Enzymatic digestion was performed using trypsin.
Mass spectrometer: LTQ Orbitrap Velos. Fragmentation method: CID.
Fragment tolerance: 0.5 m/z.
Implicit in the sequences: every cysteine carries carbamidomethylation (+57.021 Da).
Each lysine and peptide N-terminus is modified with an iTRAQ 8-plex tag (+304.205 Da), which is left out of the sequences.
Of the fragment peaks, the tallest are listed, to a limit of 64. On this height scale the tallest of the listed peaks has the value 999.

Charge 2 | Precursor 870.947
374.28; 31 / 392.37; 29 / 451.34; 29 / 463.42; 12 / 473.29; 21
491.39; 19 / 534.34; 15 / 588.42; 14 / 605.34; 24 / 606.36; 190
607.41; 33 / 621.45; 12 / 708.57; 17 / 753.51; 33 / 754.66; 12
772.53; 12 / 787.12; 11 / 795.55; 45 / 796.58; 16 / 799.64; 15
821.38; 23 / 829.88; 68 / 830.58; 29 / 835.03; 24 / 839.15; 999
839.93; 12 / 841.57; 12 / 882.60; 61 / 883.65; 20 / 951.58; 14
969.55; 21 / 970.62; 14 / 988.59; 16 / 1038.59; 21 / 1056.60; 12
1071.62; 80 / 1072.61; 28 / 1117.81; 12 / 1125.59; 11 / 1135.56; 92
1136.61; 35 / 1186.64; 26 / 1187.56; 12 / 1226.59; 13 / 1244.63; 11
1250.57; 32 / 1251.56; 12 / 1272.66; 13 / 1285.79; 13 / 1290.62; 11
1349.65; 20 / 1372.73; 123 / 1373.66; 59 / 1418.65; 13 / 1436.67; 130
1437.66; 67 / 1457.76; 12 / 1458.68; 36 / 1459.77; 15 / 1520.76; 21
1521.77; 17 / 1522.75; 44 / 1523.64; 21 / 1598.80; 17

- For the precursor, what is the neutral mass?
  The calculation (m/z − 1.00728) × 2 returns 1739.879 Da.

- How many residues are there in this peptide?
  10 residues long.

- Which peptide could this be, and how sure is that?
  SVDFESSSM[+15.9949]K
Estimated probability: 0.99
Close rivals: none found

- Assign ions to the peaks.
  b1	392.37
y1	451.34
b2-H2O	473.29
b3	606.36
b3 isotope	607.41
b4	753.51
b4 isotope	754.66
b5	882.60
b5 isotope	883.65
b6	969.55
b6 isotope	970.62
b7-H2O	1038.59
y7	1135.56
y7 isotope	1136.61
y8	1250.57
y8 isotope	1251.56
b9	1290.62
y9	1349.65

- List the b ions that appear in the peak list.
  b1, b3, b4, b5, b6 and b9.

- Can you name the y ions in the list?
  y1, y7, y8 and y9.